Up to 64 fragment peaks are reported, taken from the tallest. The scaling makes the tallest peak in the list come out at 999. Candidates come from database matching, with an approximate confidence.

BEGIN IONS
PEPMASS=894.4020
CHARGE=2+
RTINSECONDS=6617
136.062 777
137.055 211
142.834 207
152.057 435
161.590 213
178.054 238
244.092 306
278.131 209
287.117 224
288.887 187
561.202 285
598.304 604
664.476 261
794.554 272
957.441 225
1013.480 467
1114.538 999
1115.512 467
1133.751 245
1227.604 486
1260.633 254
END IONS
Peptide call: GDADAMITGGTEAPITHM [0.90]
Modifications: none | Formula: C73H118N20O28S2 | Calculated monoisotopic mass: 1786.7866 Da | Intensity explained: 45% | Bonds covered: 6 of 17 | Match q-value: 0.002
Annotated peaks: 287.117 y2, 598.304 y5, 1013.480 y10, 1114.538 y11, 1227.604 y12, 244.092 b3, 561.202 b6

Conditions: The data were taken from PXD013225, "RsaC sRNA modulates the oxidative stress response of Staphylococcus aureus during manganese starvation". Origin (species): Staphylococcus aureus. Recorded for this sample: material: cytoplasmic proteins; method: label-free nanoLC-MS/MS. Protease used: trypsin.